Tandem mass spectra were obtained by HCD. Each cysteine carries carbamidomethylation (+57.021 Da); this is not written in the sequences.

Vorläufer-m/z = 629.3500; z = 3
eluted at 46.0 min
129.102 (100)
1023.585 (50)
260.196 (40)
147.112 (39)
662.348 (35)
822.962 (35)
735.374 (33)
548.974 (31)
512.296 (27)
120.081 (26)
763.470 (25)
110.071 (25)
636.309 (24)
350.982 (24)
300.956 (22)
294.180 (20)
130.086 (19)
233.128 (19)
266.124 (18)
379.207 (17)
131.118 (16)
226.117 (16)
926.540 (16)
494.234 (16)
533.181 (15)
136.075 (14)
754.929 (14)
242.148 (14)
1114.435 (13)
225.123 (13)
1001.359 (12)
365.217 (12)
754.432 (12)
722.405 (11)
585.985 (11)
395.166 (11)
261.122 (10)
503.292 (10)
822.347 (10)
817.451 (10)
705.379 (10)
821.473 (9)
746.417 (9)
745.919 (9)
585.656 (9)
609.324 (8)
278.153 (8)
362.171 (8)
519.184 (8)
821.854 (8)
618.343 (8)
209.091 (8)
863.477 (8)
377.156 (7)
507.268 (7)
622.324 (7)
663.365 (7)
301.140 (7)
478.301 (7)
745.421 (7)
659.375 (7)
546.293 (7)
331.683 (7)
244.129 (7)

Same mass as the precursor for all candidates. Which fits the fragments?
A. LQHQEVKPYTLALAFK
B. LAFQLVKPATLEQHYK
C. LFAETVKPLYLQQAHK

A
Matched fragment ions of the b and y series: 16 for A, 1 for B and 1 for C.

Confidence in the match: strong, 90%
Fragment matches: y1-H2O 129.102; y9 1023.585; y1 147.112; y14++ 822.962; b6 735.374; y14+++ 548.974; y9++ 512.296; Imm-F 120.081; y7 763.470; Imm-H 110.071; b5 636.309; y2 294.180; y1-NH3 130.086; internal PY-CO 233.128; internal QH 266.124; b3 379.207; y8 926.540; internal HQEV 494.234; Imm-Y 136.075; y13++ 13C 754.929; b2 242.148; b2-NH3 225.123; y3 365.217; y13++ 754.432; internal HQE 395.166; internal PY 261.122; y9-H2O++ 503.292; y13-NH3++ 13C 746.417; y13-NH3++ 745.919; internal PYT 362.171; b7 863.477; internal HQE-H2O 377.156; b4 507.268; y4 478.301; y13-H2O++ 745.421; internal PYTLAL 659.375; internal PYTLA 546.293